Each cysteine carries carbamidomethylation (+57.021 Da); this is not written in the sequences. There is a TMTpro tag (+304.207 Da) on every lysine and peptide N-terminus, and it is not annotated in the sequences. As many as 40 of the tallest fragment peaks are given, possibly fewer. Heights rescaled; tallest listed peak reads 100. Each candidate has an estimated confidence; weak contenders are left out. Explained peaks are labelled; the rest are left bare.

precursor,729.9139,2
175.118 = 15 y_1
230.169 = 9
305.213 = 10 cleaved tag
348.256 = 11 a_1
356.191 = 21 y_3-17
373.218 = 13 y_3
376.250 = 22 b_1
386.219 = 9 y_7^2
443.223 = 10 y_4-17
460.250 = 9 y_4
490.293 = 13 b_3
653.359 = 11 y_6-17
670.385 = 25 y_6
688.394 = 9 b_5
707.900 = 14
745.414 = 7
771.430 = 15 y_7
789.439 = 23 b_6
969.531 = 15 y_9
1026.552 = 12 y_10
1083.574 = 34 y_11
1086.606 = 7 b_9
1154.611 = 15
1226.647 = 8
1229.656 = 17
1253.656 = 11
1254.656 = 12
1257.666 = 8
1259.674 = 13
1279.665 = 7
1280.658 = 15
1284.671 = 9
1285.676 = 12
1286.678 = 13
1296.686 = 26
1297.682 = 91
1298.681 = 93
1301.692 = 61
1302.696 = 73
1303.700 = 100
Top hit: AGGPTTPLSPTR 99%
Modified residues: only the fixed ones
Formula: C57[13C]7H108N16[15N]2O20
Monoisotopic mass: 1457.8163 Da
Error: -2.1 ppm
Intensity explained: 32%
Protein: Lamin-B1 (LMNB1, P20700)
Residues: 15-26
Precursor neutral mass: 1457.813 Da
Residues the ladder does not order: P4-T5, P7-L8, P10-T11

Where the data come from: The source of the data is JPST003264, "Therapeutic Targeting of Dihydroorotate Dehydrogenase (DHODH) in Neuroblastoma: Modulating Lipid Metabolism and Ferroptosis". Sampled organism(s): Homo sapiens. Recorded for this sample: strain: SK-N-BE(2)C; material: cells; medium: DMEM with 10% fetal bovine serum; mixed conditions: Regorafenib vs DMSO vehicle, DHODH shRNA knockdown vs LacZ control; fraction: fraction 7. Protein cleavage by trypsin. Acquired on Orbitrap Fusion Lumos with HCD.